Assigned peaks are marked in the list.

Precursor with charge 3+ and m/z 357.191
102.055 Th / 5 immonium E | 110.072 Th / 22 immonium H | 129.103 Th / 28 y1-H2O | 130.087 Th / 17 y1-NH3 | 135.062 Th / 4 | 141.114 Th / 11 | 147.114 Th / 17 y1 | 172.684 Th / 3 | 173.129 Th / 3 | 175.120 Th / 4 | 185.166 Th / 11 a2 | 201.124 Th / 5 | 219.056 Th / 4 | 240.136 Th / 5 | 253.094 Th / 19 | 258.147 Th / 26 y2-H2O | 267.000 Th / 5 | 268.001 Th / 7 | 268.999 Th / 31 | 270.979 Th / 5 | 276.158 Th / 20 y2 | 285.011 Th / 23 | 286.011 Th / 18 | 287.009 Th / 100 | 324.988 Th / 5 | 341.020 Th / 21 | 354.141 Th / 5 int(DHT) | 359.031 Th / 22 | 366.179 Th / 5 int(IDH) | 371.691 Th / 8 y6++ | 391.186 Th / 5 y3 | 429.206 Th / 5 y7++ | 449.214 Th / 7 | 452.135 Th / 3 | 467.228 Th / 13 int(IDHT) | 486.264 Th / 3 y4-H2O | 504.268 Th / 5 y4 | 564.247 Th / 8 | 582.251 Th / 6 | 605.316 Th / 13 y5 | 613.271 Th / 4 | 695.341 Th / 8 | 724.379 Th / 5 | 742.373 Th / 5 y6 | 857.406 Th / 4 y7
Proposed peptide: VIDHTLDEK (confident, 99%)
Calculated monoisotopic mass: 1068.5451 Da | Explained intensity: 39% | Bond coverage: 7 of 8 | Taxon: Saccharomyces cerevisiae | Measured neutral mass: 1068.551 Da

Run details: The origin of the sample is Saccharomyces cerevisiae. Conditions of this sample: material: mitochondria; genotype: fmp40 deletion; method: Orbitrap Exploris 480, DDA positive mode. Enzyme used for proteolysis: trypsin. The fragmentation method was HCD.